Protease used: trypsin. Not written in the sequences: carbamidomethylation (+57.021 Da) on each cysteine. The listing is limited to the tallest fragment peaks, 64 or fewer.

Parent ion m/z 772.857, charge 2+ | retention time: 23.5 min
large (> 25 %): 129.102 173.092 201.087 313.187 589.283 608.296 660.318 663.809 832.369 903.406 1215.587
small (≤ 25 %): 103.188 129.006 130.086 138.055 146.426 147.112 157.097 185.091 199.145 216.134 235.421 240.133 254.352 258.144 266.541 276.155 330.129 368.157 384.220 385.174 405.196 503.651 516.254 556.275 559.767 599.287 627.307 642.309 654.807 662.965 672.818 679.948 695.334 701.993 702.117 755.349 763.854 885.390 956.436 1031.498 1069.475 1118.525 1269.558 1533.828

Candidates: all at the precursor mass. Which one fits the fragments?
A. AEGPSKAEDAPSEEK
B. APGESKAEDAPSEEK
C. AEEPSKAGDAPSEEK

Choice C, AEEPSKAGDAPSEEK.

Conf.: 0.99
Annotated peaks: 147.112 y1, 276.155 y2, 405.196 y3, 589.283 y5, 660.318 y6, 832.369 y8, 903.406 y9, 1031.498 y10, 516.254 y10 2+, 1118.525 y11, 559.767 y11 2+, 1215.587 y12, 608.296 y12 2+, 672.818 y13 2+, 201.087 b2, 330.129 b3, 642.309 b6, 885.390 b9, 956.436 b10, 1269.558 b13, 129.102 y1-H2O, 130.086 y1-NH3, 258.144 y2-H2O, 599.287 y12-H2O 2+, 663.809 y13-H2O 2+, 695.334 b7-H2O, 173.092 a2, 763.854 precursor-H2O 2+, 157.097 int PS-CO, 185.091 int PS, 216.134 int SK, 313.187 int PSK, 385.174 int APSE, 556.275 int PSKAGD